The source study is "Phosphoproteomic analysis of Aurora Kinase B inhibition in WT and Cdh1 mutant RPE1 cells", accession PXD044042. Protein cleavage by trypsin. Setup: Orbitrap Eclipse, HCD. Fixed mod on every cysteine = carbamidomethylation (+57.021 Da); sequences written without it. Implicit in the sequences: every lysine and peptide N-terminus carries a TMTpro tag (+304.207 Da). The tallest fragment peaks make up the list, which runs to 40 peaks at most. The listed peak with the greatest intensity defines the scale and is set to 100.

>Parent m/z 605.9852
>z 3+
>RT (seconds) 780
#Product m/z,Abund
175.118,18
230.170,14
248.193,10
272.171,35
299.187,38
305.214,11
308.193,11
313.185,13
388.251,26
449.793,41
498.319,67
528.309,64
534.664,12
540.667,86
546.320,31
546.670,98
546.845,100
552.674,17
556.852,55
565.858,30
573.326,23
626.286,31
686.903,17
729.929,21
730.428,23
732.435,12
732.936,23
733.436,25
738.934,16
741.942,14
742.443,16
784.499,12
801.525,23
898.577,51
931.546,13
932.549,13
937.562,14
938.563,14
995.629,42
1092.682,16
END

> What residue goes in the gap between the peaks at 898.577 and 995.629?
The gap equals 97.052 and corresponds to proline (P), which has a residue mass of 97.053.

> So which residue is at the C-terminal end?
The residue is arginine (R).

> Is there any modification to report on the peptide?
Yes, modified as follows: phosphorylation on T1 and phosphorylation on S3.

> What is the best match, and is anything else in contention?
T(+79.97)AS(+79.97)PPPPPKR
Certainty: secure, 99%

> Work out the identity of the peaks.
y7 2+ 546.85
y6 2+ 498.32
y5 898.58
y6 995.63
y5 2+ 449.79
b3-H3PO4 626.29
precursor-H3PO4 3+ 573.33
y4 801.53
y1 175.12
y7 1092.68
y4-NH3 784.50
cleaved tag 305.21